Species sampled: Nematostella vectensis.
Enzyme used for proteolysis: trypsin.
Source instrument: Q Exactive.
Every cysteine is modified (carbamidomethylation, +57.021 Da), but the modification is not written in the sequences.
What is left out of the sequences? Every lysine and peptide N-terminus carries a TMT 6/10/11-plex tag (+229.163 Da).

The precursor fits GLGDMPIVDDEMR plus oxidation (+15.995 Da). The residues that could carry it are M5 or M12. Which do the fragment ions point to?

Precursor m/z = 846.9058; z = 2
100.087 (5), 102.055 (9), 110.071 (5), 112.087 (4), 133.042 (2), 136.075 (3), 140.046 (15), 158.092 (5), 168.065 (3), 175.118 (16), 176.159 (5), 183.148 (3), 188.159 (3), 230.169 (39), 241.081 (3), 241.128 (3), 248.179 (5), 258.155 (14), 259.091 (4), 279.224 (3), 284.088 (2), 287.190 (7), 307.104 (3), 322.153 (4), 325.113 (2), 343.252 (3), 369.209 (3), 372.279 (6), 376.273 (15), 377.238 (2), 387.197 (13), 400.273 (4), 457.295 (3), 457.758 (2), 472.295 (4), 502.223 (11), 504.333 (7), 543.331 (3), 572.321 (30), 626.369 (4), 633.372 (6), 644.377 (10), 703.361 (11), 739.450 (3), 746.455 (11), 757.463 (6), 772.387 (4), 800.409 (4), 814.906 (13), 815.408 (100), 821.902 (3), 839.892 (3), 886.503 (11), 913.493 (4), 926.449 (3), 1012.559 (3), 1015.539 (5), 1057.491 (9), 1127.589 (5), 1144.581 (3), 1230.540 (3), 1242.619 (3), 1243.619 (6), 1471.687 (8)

Ion(s) b5 at 703.361, b7 at 913.493 and b9 at 1127.589: match for M12, no match for M5. The residue carrying it is M12: GLGDMPIVDDEM[Oxidation]R.

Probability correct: 99%
Ions assigned:
175.118 → y1 +R
322.153 → y2 +M[Oxidation]
287.190 → b1 +G
400.273 → b2 +L
457.295 → b3 +G
572.321 → b4 +D
703.361 → b5 +M
800.409 → b6 +P
913.493 → b7 +I
1012.559 → b8 +V
1127.589 → b9 +D
1242.619 → b10 +D
158.092 → y1-NH3
258.155 → y2-CH4SO
387.197 → y3-CH4SO
502.223 → y4-CH4SO
926.449 → y8-CH4SO
1057.491 → y9-CH4SO
372.279 → a2
814.906 → precursor-CH4SO++
102.055 → immonium E
112.087 → immonium R-NH3
230.169 → tag ion